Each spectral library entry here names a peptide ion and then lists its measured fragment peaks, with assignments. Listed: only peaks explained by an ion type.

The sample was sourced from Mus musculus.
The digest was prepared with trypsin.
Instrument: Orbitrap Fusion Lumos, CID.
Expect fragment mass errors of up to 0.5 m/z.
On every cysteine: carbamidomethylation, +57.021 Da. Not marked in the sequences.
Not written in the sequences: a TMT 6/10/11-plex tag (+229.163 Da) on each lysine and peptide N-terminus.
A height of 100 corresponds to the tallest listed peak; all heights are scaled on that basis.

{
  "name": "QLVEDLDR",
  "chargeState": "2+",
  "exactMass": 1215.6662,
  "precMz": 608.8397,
  "ions": {"175.14": [10, "y1"], "358.21": [14, "b1"], "403.24": [72, "y3"], "471.32": [16, "b2"], "518.25": [22, "y4"], "570.39": [24, "b3"], "600.12": [36, "parent-H2O(2+)"], "699.54": [25, "b4"], "746.41": [11, "y6"], "814.50": [100, "b5"], "815.48": [28, "b5 M+1"], "859.49": [20, "y7"], "927.54": [9, "b6"], "1042.56": [54, "b7"], "1043.51": [16, "b7 M+1"]}
}
Estimated confidence: 0.99

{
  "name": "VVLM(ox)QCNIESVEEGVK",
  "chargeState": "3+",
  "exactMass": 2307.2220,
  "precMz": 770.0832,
  "ions": {"376.34": [57, "y1"], "475.34": [19, "y2"], "532.40": [38, "y3"], "602.36": [34, "b8(2+)"], "661.38": [15, "y4"], "667.04": [22, "y10(2+) or b9(2+)"], "701.57": [24, "b10-H2O(2+)"], "710.37": [8, "b10(2+)"], "738.03": [16, "y11-H2O(2+)"], "751.13": [66, "b11-H2O(2+)"], "790.51": [33, "y5"], "824.59": [19, "b12(2+)"], "888.91": [13, "b13(2+)"], "889.60": [13, "y6"], "917.65": [47, "b14(2+)"], "967.25": [100, "b15(2+)"], "976.52": [9, "b6 or y7"], "1203.63": [12, "b8"], "1332.73": [9, "y10 or b9"], "1518.80": [13, "b11"], "1519.87": [8, "b11 M+1"]}
}
Estimated confidence: 0.99